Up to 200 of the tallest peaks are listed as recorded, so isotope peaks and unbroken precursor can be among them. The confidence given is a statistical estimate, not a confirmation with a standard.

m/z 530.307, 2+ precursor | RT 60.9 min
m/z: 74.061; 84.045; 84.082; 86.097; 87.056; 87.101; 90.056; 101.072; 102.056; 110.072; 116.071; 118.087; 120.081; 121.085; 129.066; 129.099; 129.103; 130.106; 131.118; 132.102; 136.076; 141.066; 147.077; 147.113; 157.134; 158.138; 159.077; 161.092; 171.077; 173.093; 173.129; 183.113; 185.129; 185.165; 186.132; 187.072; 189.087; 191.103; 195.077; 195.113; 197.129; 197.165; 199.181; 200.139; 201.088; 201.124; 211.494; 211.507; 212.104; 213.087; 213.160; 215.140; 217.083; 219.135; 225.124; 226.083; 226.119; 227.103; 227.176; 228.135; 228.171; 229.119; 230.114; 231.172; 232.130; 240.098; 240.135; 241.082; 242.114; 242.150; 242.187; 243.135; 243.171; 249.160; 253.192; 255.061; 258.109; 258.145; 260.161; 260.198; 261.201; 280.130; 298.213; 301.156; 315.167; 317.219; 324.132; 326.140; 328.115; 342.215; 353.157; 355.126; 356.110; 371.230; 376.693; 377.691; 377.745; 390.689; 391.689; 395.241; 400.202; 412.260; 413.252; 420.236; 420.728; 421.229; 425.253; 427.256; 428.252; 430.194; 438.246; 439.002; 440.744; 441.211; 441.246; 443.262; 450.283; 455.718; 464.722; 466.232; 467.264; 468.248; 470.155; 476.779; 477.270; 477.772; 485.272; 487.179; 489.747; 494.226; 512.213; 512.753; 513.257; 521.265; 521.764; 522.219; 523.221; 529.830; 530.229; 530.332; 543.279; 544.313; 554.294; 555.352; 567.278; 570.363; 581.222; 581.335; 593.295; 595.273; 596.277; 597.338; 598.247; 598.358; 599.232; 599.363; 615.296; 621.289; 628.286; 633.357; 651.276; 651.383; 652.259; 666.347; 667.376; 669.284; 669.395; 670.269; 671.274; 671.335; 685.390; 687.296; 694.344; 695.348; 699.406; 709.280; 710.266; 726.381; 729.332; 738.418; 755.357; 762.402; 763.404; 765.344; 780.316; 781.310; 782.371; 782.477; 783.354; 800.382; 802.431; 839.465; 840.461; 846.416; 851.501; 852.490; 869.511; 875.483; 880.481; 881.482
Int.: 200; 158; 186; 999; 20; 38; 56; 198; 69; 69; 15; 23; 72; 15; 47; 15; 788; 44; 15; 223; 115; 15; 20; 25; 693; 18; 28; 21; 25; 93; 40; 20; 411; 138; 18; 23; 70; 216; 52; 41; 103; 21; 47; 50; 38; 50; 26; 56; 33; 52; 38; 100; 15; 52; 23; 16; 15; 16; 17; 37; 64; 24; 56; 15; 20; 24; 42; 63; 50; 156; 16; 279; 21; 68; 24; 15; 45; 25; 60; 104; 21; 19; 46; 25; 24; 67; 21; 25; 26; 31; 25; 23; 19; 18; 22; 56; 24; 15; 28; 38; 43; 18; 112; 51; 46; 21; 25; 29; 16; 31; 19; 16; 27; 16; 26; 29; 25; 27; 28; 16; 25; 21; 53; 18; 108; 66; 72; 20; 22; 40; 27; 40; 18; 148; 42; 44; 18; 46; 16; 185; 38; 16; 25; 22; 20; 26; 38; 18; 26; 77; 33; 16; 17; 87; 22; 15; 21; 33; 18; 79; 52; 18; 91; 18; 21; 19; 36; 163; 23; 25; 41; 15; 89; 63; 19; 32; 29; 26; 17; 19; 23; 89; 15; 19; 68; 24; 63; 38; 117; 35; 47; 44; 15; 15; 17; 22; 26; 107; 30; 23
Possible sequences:
1. ALLEKNLSTA (99%)
Protein: Prefoldin subunit 3 (VBP1, P61758)
Species: Homo sapiens
Explained peaks: 74.061 immonium T, 84.045 immonium E-H2O, 84.082 immonium K-NH3, 86.097 immonium L/I, 87.056 immonium N, 87.101 immonium L/I iso1, 90.056 y1, 102.056 immonium E, 157.134 a2, 158.138 a2 iso1, 173.093 y2-H2O, 185.129 b2, 186.132 b2 iso1, 191.103 y2, 298.213 b3, 315.167 internal NLS, 371.230 internal LEK, 427.256 b4, 438.246 y8++, 443.262 internal KNLS, 476.779 b9-H2O++, 477.270 b9-NH3++, 477.772 b9-NH3++ iso1, 485.272 internal LEKN, 555.352 b5, 633.357 y6, 651.383 b6-H2O, 669.395 b6, 762.402 y7, 763.404 y7 iso1, 782.477 b7, 851.501 b8-H2O, 852.490 b8-NH3, 869.511 b8, 875.483 y8

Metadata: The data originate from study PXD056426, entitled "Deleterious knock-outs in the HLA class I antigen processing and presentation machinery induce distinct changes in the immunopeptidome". Material from Homo sapiens was analysed. Protease treatment was omitted before the peptides were measured. Tandem mass spectra were obtained on Q Exactive HF by means of HCD fragmentation.